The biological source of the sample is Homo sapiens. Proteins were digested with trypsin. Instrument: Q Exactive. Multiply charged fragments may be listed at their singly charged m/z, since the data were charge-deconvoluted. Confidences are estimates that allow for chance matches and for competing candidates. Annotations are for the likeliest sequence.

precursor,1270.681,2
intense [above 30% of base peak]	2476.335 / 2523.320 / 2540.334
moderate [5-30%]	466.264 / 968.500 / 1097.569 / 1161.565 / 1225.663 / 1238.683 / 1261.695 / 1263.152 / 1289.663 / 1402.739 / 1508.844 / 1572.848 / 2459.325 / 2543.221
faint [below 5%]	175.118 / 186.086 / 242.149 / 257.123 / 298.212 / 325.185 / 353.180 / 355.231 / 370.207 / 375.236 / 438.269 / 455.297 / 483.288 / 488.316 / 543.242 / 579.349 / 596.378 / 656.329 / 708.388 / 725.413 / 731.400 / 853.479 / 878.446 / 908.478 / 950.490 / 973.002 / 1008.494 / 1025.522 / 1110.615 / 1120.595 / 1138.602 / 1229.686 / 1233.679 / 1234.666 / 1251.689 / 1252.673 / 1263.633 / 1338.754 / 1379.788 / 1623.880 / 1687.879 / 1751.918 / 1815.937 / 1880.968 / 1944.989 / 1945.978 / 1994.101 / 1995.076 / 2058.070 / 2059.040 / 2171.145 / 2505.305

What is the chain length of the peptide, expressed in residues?
Length: 23 residues.

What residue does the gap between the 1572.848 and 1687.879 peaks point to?
A residue mass of 115.027, that of aspartate (D), matches the observed gap of 115.031.

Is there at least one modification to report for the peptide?
Yes: oxidation on M16.

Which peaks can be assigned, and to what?
175.12 is y1, 375.24 is y3, 488.32 is y4, 731.40 is y7, 878.45 is y8, 1161.57 is y10, 1289.66 is y11, 1402.74 is y12, 1572.85 is y14, 1687.88 is y15, 1815.94 is y16, 908.48 is y16²⁺, 1944.99 is y17, 973.00 is y17²⁺, 2058.07 is y18, 2171.15 is y19, 186.09 is b2, 257.12 is b3, 370.21 is b4, 483.29 is b5, 596.38 is b6, 725.41 is b7, 853.48 is b8, 968.50 is b9, 1025.52 is b10, 1138.60 is b11, 1251.69 is b12, 1379.79 is b13, 1097.57 is y10-CH4SO, 1225.66 is y11-CH4SO, 1338.75 is y12-CH4SO, 1508.84 is y14-CH4SO, 1623.88 is y15-CH4SO, 1880.97 is y17-CH4SO, 353.18 is b4-NH3, 466.26 is b5-NH3, 579.35 is b6-NH3, 708.39 is b7-NH3, 950.49 is b9-H2O, 1008.49 is b10-NH3, 1120.60 is b11-H2O, 1233.68 is b12-H2O, 1234.67 is b12-NH3, 455.30 is a5, 1110.62 is a11, 1238.68 is p-CH4SO²⁺, 2540.33 is p, 242.15 is internal-GAL, 298.21 is internal-ALL, 355.23 is internal-GALL, 1945.98 is y17 isotope

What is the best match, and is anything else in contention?
QGALLLEQDGIIKPWM(+15.99)GGEISLR, probability 0.99

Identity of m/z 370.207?
The identity of the m/z 370.207 peak is b4: the first 4 residues (QGAL), charge 1+.